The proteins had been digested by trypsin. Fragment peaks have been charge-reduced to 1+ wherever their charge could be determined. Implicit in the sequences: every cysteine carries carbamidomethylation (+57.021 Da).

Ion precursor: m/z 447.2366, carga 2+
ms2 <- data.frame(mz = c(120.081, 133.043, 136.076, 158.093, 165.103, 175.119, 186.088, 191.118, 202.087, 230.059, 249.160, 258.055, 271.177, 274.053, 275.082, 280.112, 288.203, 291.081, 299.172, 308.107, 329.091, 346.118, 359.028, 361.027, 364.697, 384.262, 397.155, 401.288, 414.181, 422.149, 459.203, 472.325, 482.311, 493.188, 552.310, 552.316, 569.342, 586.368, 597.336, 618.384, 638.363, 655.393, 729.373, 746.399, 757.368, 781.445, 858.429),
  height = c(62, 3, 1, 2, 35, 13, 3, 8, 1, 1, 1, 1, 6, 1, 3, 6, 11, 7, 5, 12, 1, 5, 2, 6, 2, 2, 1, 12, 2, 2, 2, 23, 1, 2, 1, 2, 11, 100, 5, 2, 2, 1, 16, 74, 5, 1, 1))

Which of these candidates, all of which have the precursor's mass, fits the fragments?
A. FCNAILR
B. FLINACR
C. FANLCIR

A, namely FCNAILR.

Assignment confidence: 99%
Peaks accounted for: y1 175.119 | y2 288.203 | y3 401.288 | y4 472.325 | y5 586.368 | y6 746.399 | b2 308.107 | b3 422.149 | b4 493.188 | y1-NH3 158.093 | y2-NH3 271.177 | y3-NH3 384.262 | y5-NH3 569.342 | y6-NH3 729.373 | a2 280.112 | int(NA) 186.088 | int(CN) 275.082 | int(NAI) 299.172 | int(CNA) 346.118 | int(CNAI) 459.203 | immonium F 120.081 | immonium C(cam) 133.043